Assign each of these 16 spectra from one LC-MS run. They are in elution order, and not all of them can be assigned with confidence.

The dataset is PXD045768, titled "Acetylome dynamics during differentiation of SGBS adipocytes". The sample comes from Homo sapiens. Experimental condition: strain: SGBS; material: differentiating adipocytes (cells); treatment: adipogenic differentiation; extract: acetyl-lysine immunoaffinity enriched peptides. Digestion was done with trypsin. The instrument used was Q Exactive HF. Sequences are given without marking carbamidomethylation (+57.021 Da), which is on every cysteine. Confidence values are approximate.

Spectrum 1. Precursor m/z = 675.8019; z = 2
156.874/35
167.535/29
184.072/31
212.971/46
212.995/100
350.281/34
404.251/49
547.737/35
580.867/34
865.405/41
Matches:
* NNQESDCVSK[+42.0106]K [0.55]
* another sequence or form [0.45]
Measured neutral mass: 1349.589 Da
Interpreted peaks:
  404.251 y(3)
  865.405 y(7)

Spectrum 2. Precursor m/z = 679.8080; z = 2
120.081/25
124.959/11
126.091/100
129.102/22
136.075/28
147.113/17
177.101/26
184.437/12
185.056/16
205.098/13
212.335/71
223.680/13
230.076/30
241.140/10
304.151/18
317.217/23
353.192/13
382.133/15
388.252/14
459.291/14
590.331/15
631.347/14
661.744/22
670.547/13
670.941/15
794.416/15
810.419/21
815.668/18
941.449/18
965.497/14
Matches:
* DNSTMGYMAAK[+42.0106]K [0.99]
Cleavages seen: 8 of 11 | Protein's organism: Homo sapiens | Measured neutral mass: 1357.601 Da | Order not fixed by the main ion series: D1-N2, S3-T4, G6-Y7
Interpreted peaks:
  126.091 immonium K(ac)-NH3
  230.076 b(2)
  136.075 immonium Y
  317.217 y(2)
  129.102 y(1)-H2O
  810.419 y(7)
  941.449 y(8)
  147.113 y(1)
  590.331 y(5)
  388.252 y(3)
  459.291 y(4)

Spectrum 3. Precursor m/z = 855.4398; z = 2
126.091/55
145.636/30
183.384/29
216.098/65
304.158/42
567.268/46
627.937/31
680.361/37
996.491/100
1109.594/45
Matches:
* SQNTK[+42.0106]ISTQLDFASK [0.90]
Cleavages seen: 5 of 14 | Protein's organism: Homo sapiens | Measured neutral mass: 1708.865 Da | Order not fixed by the main ion series: S1-Q2, N3-K5, S7-Q9, D11-K15
Interpreted peaks:
  996.491 y(9)
  216.098 b(2)
  126.091 immonium K(ac)-NH3
  567.268 y(5)
  1109.594 y(10)
  680.361 y(6)

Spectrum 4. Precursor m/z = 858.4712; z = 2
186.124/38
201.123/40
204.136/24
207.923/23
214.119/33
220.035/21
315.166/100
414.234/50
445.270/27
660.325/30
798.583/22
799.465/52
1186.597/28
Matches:
* TVNVVQFEPSK[+42.0106]GAIGK [0.90]
Cleavages seen: 5 of 15 | Protein's organism: Homo sapiens | Measured neutral mass: 1714.928 Da | Order not fixed by the main ion series: T1-V2, V5-E8, P9-I14, G15-K16
Interpreted peaks:
  315.166 b(3)
  799.465 y(8)
  414.234 b(4)
  201.123 b(2)
  186.124 y(2)-H2O
  214.119 int(VN)
  1186.597 y(11)-NH3
  204.136 y(2)

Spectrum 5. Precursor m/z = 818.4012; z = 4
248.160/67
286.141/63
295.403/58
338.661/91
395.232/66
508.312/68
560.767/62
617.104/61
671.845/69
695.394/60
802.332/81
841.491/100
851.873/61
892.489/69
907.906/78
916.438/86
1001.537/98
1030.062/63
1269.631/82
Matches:
* QQTQHAVEGDCDIHVLK[+42.0106]QDGQFSVLFTK [0.55]
* another sequence or form [0.45]
Measured neutral mass: 3269.576 Da
Interpreted peaks:
  841.491 y(7)
  338.661 b(6)-H2O++
  916.438 b(16)++
  1269.631 y(11)
  907.906 b(16)-NH3++
  508.312 y(4)
  248.160 y(2)
  395.232 y(3)
  286.141 int(VEG)

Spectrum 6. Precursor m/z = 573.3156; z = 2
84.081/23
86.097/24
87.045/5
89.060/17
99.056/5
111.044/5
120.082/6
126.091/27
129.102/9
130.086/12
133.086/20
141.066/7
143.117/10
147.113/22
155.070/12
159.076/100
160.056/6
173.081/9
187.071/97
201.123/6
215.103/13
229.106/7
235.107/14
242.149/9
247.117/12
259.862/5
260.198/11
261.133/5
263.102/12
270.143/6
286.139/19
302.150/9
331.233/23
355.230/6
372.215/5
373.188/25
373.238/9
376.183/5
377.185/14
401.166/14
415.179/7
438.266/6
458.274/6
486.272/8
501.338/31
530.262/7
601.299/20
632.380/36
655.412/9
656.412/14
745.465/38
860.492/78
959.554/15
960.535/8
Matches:
* DAVDLMK[+42.0106]ALK [0.99]
Cleavages seen: 8 of 9 | Protein's organism: Homo sapiens | Measured neutral mass: 1144.617 Da | Order not fixed by the main ion series: D1-A2
Interpreted peaks:
  159.076 a(2)
  187.071 b(2)
  860.492 y(7)
  745.465 y(6)
  632.380 y(5)
  501.338 y(4)
  126.091 immonium K(ac)-NH3
  373.188 int(MK[+42.0106]A)
  86.097 immonium L/I
  331.233 y(3)
  84.081 immonium K-NH3
  147.113 y(1)
  286.139 b(3)
  959.554 y(8)
  401.166 b(4)
  215.103 int(VD)
  130.086 y(1)-NH3
  260.198 y(2)
  143.117 immonium K(ac)
  129.102 y(1)-H2O
  302.150 int(MK[+42.0106])
  373.238 y(6)++
  242.149 int(K[+42.0106]A)
  486.272 int(LMK[+42.0106]A)
  530.262 int(DLMK[+42.0106])

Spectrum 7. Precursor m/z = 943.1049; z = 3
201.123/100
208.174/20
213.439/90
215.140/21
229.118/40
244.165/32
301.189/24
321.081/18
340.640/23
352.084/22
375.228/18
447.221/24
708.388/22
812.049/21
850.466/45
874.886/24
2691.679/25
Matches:
* DIFAMDDKSENEPIENEAAK[+42.0106]YDLK [0.60]
* another sequence or form [0.40]
Measured neutral mass: 2826.293 Da
Interpreted peaks:
  201.123 a(2)
  850.466 y(7)
  229.118 b(2)
  447.221 b(4)
  708.388 y(5)
  375.228 y(3)

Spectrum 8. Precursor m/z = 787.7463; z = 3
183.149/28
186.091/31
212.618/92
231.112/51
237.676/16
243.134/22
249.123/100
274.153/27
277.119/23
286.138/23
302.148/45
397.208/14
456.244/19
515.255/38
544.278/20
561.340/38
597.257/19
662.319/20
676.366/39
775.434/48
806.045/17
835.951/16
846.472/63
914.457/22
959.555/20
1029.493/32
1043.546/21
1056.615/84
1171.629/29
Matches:
* EFPGFLENQKDPLAVDK[+42.0106]IMK [0.90]
Cleavages seen: 8 of 19 | Protein's organism: Homo sapiens | Measured neutral mass: 2360.217 Da | Order not fixed by the main ion series: E1-F2, P3-K10, K17-K20
Interpreted peaks:
  249.123 a(2)
  1056.615 y(9)
  846.472 y(7)
  775.434 y(6)
  302.148 int(FPG)
  676.366 y(5)
  561.340 y(4)
  1171.629 y(10)
  286.138 int(DK[+42.0106])
  277.119 b(2)
  243.134 int(LE)
  544.278 int(PGFLE)
  959.555 y(8)
  456.244 int(AVDK[+42.0106])
  397.208 int(DPLA)

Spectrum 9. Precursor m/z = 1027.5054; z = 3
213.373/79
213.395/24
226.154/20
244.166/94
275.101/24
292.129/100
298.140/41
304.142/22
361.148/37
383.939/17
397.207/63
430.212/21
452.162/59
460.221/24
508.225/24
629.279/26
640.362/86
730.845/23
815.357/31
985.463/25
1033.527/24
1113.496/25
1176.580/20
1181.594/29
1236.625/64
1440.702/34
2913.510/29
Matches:
* YQCVK[+42.0106]LNDGHFMPVLGFGTYAPAEVPK [0.60]
* another sequence or form [0.40]
Measured neutral mass: 3079.494 Da
Interpreted peaks:
  292.129 b(2)
  244.166 y(2)
  640.362 y(6)
  1236.625 y(12)
  397.207 int(PAEV)
  452.162 b(3)
  298.140 int(PAE)
  629.279 b(10)++
  275.101 b(2)-NH3
  430.212 int(CVK[+42.0106])
  226.154 y(2)-H2O

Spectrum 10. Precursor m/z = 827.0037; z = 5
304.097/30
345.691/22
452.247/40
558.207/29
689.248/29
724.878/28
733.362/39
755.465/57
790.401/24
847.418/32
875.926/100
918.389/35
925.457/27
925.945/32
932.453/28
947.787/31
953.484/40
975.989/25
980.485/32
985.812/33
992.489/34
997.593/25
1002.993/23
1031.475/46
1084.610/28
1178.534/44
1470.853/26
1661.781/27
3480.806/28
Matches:
* TKPSDEEMLFIYGHYK[+42.0106]QATVGDINTERPGMLDFTGK [0.90]
Cleavages seen: 9 of 35 | Protein's organism: Homo sapiens | Measured neutral mass: 4129.982 Da | Order not fixed by the main ion series: T1-M8, I11-A18, D22-I23, N24-D32, F33-K36
Interpreted peaks:
  875.926 y(16)++
  1031.475 b(9)
  1178.534 b(10)
  452.247 y(4)
  733.362 y(13)++
  918.389 b(8)
  847.418 y(15)++
  558.207 int(PSDEE)
  689.248 int(PSDEEM)
  925.457 y(17)++
  975.989 y(18)++
  1002.993 y(19)-NH3++

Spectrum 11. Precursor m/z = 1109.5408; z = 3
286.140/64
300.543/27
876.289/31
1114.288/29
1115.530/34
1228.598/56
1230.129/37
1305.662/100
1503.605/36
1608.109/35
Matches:
* DGLLENQTPEFFQDVCKPK[+42.0106]YSGTLNLDR [0.50]
* DGLLENQTPEFFQDVCK[+42.0106]PKYSGTLNLDR [0.10]
* another sequence or form [0.40]
Measured neutral mass: 3325.601 Da
Interpreted peaks for the first candidate:
  1305.662 y(11)
  286.140 b(3)
  1228.598 y(20)++
  1115.530 y(18)++

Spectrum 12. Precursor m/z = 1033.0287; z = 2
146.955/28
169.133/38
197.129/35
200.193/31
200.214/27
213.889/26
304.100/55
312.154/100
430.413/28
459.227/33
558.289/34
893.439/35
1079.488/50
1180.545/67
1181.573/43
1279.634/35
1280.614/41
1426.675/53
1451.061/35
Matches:
* ITLPVDFVTADK[+42.0106]FDENAK [0.60]
* ITLPVDFVTADKFDENAK[+42.0106] [0.25]
Protein's organism: Homo sapiens | Measured neutral mass: 2064.043 Da
Interpreted peaks for the first candidate:
  312.154 int(PVD)
  1180.545 y(10)
  1426.675 y(12)
  1079.488 y(9)
  1279.634 y(11)
  893.439 y(7)
  197.129 b(2)-H2O
  558.289 int(PVDFV)

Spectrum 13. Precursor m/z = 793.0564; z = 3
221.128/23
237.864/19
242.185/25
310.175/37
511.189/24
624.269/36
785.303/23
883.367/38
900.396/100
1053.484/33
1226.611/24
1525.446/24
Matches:
* HSDGNLCVK[+42.0106]VTDDLVCLVYK [0.90]
Cleavages seen: 5 of 19 | Protein's organism: Homo sapiens | Measured neutral mass: 2376.147 Da | Order not fixed by the main ion series: H1-N5, C7-V8, V10-V18, Y19-K20
Interpreted peaks:
  883.367 b(8)
  310.175 y(2)
  624.269 b(6)
  1053.484 b(9)
  511.189 b(5)

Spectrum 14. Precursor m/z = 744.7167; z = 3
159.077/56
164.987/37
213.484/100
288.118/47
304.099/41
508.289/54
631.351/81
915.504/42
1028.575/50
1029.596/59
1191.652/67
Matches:
* TGEAETITTHYLFFLGLYR [0.90]
Cleavages seen: 6 of 18 | Measured neutral mass: 2231.128 Da | Order not fixed by the main ion series: T1-G2, A4-H10, F13-L15, G16-R19
Interpreted peaks:
  1191.652 y(9)
  159.077 b(2)
  508.289 y(4)
  1028.575 y(8)
  288.118 b(3)
  915.504 y(7)

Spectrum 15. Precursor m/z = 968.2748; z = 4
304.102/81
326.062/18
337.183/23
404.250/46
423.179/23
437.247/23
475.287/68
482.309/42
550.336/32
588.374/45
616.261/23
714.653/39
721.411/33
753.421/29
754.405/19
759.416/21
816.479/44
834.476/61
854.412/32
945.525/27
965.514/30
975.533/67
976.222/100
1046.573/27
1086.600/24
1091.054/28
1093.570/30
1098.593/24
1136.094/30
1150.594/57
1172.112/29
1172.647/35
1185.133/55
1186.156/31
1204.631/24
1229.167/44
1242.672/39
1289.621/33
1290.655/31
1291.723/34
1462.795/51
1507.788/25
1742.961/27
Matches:
* HVTVIGGGLMGAGIAQVAAATGHTVVLVDQTEDILAK[+42.0106]SK [0.90]
Cleavages seen: 15 of 38 | Protein's organism: Homo sapiens | Measured neutral mass: 3869.070 Da | Order not fixed by the main ion series: H1-V4, G11-A12, I14-Q16, V17-V26, L27-Q30, D33-I34, K37-K39
Interpreted peaks:
  475.287 y(4)
  834.476 b(9)
  1150.594 b(13)
  1185.133 b(26)++
  1462.795 b(16)
  404.250 y(3)
  588.374 y(5)
  816.479 y(7)
  721.411 b(8)
  550.336 b(5)
  965.514 b(10)
  1093.570 b(12)
  1046.573 y(9)
  945.525 y(8)
  1204.631 y(23)++
  437.247 b(4)

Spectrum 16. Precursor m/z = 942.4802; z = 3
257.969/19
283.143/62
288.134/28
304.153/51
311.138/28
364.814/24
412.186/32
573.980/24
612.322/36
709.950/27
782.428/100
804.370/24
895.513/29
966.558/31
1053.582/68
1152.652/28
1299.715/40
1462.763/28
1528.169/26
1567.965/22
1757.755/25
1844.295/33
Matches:
* FYTWLWGVFYYFVSALGITAGAHR [0.90]
Cleavages seen: 10 of 23 | Protein's organism: Homo sapiens | Measured neutral mass: 2824.419 Da | Order not fixed by the main ion series: F1-Y2, W4-Y10, G17-I18, T19-R24
Interpreted peaks:
  782.428 y(8)
  1053.582 y(11)
  283.143 a(2)
  1299.715 y(13)
  612.322 y(6)
  412.186 b(3)
  966.558 y(10)
  895.513 y(9)
  311.138 b(2)
  1152.652 y(12)
  1462.763 y(14)
  288.134 int(TW)